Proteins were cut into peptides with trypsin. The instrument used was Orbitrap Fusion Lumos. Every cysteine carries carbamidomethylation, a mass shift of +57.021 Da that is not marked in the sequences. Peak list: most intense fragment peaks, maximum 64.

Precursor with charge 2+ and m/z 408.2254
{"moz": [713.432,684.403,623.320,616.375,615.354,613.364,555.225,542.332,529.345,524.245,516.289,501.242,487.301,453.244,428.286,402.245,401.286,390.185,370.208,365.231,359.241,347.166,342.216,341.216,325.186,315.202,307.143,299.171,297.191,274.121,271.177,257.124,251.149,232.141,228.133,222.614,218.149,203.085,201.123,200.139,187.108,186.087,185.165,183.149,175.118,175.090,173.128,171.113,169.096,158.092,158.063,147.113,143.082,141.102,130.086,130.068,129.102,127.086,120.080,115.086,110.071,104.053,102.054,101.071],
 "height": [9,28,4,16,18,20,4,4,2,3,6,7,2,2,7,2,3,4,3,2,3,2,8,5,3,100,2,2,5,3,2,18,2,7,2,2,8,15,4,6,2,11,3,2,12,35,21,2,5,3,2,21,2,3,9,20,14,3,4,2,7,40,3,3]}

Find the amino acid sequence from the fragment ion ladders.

At charge 2+, a precursor m/z of 408.2254 gives a neutral mass of 814.436 Da.

y-ion ladder, read starting at the C-terminus, from H2O plus a proton (19.018):
y1 147.113: +128.095 = K
y2 218.149: +71.036 = A
y3 315.202: +97.053 = P
y4 428.286: +113.084 = L/I
y5 542.332: +114.046 = N
y6 613.364: +71.032 = A
y7 684.403: +71.039 = A
Remainder from the last y ion to MH+: 131.04 = M

b ladder, read from the N-terminal end, beginning with a proton (1.007):
b2 203.085: +202.078 = a gap that may be A + M, or D + S, or T + T (this step gives no order)
b3 274.121: +71.036 = A

Spectrum assigned to MAANIPAK (calc. 814.437 Da). Caveat: nothing in these steps tells L from I.

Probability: 99%
Ion assignments: 147.113 is y1; 218.149 is y2; 315.202 is y3; 428.286 is y4; 542.332 is y5; 613.364 is y6; 684.403 is y7; 203.085 is b2; 274.121 is b3; 129.102 is y1-H2O; 130.086 is y1-NH3; 200.139 is y2-H2O; 201.123 is y2-NH3; 297.191 is y3-H2O; 175.090 is a2; 115.086 is int AA-CO; 141.102 is int PA-CO; 143.082 is int AA; 158.092 is int AN-CO; 169.096 is int PA; 186.087 is int AN; 228.133 is int NI; 257.124 is int AAN; 299.171 is int ANI; 325.186 is int NIP; 370.208 is int AANI; 104.053 is imm(M)